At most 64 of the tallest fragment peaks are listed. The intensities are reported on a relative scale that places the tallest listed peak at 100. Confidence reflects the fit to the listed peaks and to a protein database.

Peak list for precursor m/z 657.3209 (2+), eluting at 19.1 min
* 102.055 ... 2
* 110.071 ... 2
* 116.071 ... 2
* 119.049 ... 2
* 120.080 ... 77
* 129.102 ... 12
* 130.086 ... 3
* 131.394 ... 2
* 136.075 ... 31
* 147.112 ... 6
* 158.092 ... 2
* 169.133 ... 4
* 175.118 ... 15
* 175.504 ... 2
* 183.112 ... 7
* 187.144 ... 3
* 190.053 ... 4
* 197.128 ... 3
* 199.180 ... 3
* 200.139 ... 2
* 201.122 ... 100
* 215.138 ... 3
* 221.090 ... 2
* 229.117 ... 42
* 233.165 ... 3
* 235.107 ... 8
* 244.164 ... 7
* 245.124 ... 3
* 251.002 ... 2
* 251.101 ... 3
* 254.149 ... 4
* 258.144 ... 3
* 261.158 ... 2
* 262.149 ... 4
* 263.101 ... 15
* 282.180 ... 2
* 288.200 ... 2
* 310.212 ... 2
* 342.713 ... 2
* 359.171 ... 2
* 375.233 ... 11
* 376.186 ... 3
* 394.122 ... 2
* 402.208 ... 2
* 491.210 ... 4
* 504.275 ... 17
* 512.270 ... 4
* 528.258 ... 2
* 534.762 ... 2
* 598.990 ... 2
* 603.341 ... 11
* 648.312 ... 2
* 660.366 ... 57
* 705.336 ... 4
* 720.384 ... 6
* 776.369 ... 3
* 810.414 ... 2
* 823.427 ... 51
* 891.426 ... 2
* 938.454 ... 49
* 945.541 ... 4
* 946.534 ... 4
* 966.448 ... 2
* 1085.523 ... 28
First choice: DLFDYGVELSR - very high
Modified residues: none | Chemical formula: C59H88N14O20 | Calculated mass: 1312.6299 Da | Backbone bonds with an ion: 9 of 10 | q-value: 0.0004 | Precursor neutral mass: 1312.627 Da | Order not fixed by the main ion series: D1-L2
Matched peaks:
y1 +R: 175.118
y2 +S: 262.149
y3 +L: 375.233
y4 +E: 504.275
y5 +V: 603.341
y6 +G: 660.366
y7 +Y: 823.427
y8 +D: 938.454
y9 +F: 1085.523
b2 +DL: 229.117
b3 +F: 376.186
b4 +D: 491.210
y1-NH3: 158.092
y2-NH3: 245.124
a2: 201.122
p-H2O++: 648.312
int(YG): 221.090
int(LF-CO): 233.165
int(FD-CO): 235.107
int(LF): 261.158
int(FD): 263.101
Imm-E: 102.055
Imm-F: 120.080
Imm-Y: 136.075

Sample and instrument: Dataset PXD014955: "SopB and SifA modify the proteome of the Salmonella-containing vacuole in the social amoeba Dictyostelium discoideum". Species listed for the study: Dictyostelium discoideum and Salmonella enterica subsp. enterica serovar Typhimurium str. 14028S. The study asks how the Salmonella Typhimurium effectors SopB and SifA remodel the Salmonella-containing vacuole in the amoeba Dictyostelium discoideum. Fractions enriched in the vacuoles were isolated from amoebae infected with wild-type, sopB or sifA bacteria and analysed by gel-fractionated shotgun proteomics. Sample details: fraction: gel slice 3. Cleavage enzyme: trypsin. Peptides were fragmented with HCD and the spectra were recorded on Q Exactive.